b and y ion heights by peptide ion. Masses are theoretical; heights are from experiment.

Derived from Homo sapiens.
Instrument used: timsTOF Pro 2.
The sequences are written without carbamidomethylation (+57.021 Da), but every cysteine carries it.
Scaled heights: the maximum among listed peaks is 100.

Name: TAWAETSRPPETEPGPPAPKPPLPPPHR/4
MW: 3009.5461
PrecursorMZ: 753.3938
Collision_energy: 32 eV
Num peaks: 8
455.767 91 y8²⁺
777.949 100 y15²⁺
892.994 84 y17²⁺
910.526 88 y8
1038.621 80 y9
1051.021 47 b20²⁺
1226.580 27 b11
1456.670 76 b13

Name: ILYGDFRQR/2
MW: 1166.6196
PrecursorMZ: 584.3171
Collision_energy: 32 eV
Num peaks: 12
227.175 46 b2
390.239 8 b3
447.260 29 b4
459.279 38 y3
562.287 39 b5
606.347 16 y4
721.374 51 y5
778.395 36 y6
865.457 39 b7
941.459 100 y7
993.515 7 b8
1054.543 22 y8

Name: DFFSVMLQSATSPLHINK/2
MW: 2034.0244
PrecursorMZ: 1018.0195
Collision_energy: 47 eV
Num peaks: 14
410.171 18 b3
497.203 48 b4
511.299 88 y4
596.271 100 b5
721.436 72 y6
727.312 67 b6
808.468 41 y7
840.396 20 b7
909.515 63 y8
1055.487 23 b9
1067.584 54 y10
1126.524 47 b10
1195.643 30 y11
1308.727 25 y12

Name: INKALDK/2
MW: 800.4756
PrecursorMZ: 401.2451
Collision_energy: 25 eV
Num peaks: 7
262.140 47 y2
375.224 39 y3
427.266 62 b4
446.261 100 y4
574.356 47 y5
655.377 37 b6
688.399 81 y6

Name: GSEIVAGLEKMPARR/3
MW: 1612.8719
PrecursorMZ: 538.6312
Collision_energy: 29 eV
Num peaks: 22
250.159 15 y4²⁺
274.103 9 b3
379.726 12 y6²⁺
387.187 5 b4
444.248 8 y7²⁺
486.256 10 b5
499.310 12 y4
500.790 10 y8²⁺
529.300 31 y9²⁺
564.819 100 y10²⁺
614.314 12 b7
614.353 97 y11²⁺
630.350 5 y5
670.895 48 y12²⁺
727.398 16 b8
735.417 15 y13²⁺
758.445 8 y6
887.488 5 y7
984.536 1 b10
1000.572 4 y8
1057.594 6 y9
1128.631 5 y10

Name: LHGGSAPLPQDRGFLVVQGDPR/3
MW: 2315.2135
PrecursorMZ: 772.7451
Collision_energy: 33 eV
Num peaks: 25
251.150 24 b2
272.172 61 y2
308.172 33 b3
452.225 25 b5
523.262 54 b6
572.279 15 y5
615.323 21 b12²⁺
620.315 20 b7
622.349 25 y11²⁺
671.347 23 y6
717.368 12 b14²⁺
733.399 13 b8
770.416 6 y7
773.910 20 b15²⁺
848.960 18 y15²⁺
872.978 28 b17²⁺
897.487 17 y16²⁺
933.005 17 y17²⁺
937.008 24 b18²⁺
965.518 21 b19²⁺
976.521 11 y18²⁺
1005.032 23 y19²⁺
1023.032 100 b20²⁺
1033.542 49 y20²⁺
1073.537 7 b11

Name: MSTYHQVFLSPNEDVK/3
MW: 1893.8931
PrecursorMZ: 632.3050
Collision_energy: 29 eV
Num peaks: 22
246.181 47 y2
351.177 30 y6²⁺
374.658 25 b6²⁺
394.693 43 y7²⁺
424.192 23 b7²⁺
497.726 36 b8²⁺
604.294 26 y5
620.250 35 b5
701.346 100 y6
703.332 37 b12²⁺
706.862 50 y12²⁺
748.308 33 b6
788.378 53 y7
788.394 20 y13²⁺
838.918 33 y14²⁺
847.377 58 b7
882.434 28 y15²⁺
901.463 52 y8
994.445 28 b8
1048.531 31 y9
1107.529 14 b9
1275.658 26 y11

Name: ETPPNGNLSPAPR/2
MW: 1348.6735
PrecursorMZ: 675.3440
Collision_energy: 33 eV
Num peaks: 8
343.209 43 y3
440.262 100 y4
527.294 11 y5
640.378 50 y6
811.442 18 y8
925.485 16 y9
1022.538 30 y10
1119.591 43 y11

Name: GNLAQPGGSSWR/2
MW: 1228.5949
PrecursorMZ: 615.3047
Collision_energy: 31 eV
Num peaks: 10
285.156 51 b3
356.193 42 b4
448.230 46 y3
484.251 15 b5
592.284 50 y5
649.305 53 y6
746.358 100 y7
874.417 14 y8
945.454 34 y9
1058.538 8 y10

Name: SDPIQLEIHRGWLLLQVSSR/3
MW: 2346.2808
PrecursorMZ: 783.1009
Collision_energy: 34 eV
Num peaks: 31
203.066 20 b2
300.119 40 b3
345.201 32 y6²⁺
413.203 26 b4
448.251 31 y4
517.269 26 b9²⁺
541.262 37 b5
576.310 33 y5
595.320 25 b10²⁺
623.831 35 b11²⁺
654.346 13 b6
657.886 29 y11²⁺
689.394 21 y6
716.870 29 b12²⁺
726.415 29 y12²⁺
773.412 19 b13²⁺
782.957 79 y13²⁺
783.388 65 b7
802.478 16 y7
829.954 10 b14²⁺
847.478 22 y14²⁺
886.496 26 b15²⁺
904.021 60 y15²⁺
915.562 11 y8
950.526 33 b16²⁺
968.050 100 y16²⁺
1000.060 34 b17²⁺
1024.592 20 y17²⁺
1033.531 12 b9
1073.118 33 y18²⁺
1130.632 27 y19²⁺

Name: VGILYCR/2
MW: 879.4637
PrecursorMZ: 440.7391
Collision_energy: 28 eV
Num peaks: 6
270.181 29 b3
335.150 20 y2
498.213 32 y3
611.297 85 y4
724.381 17 y5
781.403 100 y6

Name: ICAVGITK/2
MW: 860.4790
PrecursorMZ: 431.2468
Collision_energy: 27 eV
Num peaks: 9
248.160 30 y2
274.122 33 b2
345.159 34 b3
418.266 16 y4
501.249 20 b5
517.334 63 y5
588.372 66 y6
614.333 22 b6
748.402 100 y7